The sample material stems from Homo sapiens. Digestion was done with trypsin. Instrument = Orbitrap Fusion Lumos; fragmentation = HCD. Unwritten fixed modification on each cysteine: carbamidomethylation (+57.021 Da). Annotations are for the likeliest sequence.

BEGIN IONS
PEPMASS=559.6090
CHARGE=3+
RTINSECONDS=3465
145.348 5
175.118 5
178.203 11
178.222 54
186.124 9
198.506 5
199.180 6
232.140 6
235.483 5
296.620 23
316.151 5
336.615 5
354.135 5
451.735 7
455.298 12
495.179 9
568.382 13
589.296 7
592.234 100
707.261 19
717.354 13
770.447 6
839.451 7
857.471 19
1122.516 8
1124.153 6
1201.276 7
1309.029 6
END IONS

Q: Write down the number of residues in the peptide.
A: 13 residues in total.

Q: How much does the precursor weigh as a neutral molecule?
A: The m/z less the proton mass (1.00728), all multiplied by 3, is 1675.805 Da.

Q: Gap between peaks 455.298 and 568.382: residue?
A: A residue mass of 113.084, that of leucine or isoleucine (L/I), matches the observed gap of 113.084.

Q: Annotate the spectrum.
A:
  592.234 y4
  296.620 y4²⁺
  707.261 y5
  857.471 b7
  568.382 b4
  455.298 b3
  495.179 y3
  839.451 b7-H2O
  770.447 b6
  354.135 y5²⁺
  175.118 y1
  316.151 ISD internal

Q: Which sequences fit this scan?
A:
* K[GG]VLISDSLDPCCR (almost certain, 99%)

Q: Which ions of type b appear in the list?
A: b3, b4, b6 and b7.